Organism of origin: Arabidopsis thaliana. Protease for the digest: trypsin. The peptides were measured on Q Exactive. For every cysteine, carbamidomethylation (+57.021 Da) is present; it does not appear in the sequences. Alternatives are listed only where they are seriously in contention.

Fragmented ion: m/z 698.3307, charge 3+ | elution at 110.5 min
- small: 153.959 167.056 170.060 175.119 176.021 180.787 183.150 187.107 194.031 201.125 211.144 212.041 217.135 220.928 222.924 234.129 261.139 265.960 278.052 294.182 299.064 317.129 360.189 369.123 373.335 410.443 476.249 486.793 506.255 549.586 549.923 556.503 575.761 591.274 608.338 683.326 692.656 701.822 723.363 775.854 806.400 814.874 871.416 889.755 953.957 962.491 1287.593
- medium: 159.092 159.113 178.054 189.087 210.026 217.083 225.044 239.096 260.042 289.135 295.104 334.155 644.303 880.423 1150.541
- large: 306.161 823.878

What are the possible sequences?
1. WFLPFDHSQESKDATER (99%)

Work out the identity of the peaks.
159.09: immonium W; 175.12: y1; 183.15: internal LP-CO; 189.09: internal ES-CO; 211.14: internal LP; 217.08: internal ES; 306.16: a2; 334.16: b2; 360.19: y6++; 476.25: y4; 549.59: y14+++; 549.92: y14+++ M+1; 575.76: y10++; 591.27: y5; 644.30: b10++; 692.66: parent-NH3+++; 701.82: y12++; 806.40: b6; 814.87: y14-H2O++; 823.88: y14++; 871.42: y15-H2O++; 880.42: y15++; 953.96: y16++; 1150.54: y10; 1287.59: b10